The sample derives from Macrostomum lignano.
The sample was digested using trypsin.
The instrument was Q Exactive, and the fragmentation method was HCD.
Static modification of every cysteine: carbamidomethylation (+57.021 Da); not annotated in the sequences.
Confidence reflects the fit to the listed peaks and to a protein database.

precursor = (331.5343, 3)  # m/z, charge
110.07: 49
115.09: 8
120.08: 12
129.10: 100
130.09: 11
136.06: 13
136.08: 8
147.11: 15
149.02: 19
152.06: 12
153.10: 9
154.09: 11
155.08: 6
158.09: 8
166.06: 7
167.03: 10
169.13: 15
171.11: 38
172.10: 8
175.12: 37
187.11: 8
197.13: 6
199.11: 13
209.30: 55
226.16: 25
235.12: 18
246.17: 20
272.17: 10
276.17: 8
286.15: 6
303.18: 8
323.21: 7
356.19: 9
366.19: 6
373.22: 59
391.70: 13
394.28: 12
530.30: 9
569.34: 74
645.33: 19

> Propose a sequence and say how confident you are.
TPPKPVPTR
Conf.: secure, 99%

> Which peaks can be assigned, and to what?
158.09 y1-NH3
171.11 a2
175.12 y1
187.11 y3^2
199.11 b2
276.17 y2
323.21 int PPK
356.19 y3-NH3
373.22 y3
569.34 y5

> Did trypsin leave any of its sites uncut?
Count: 0.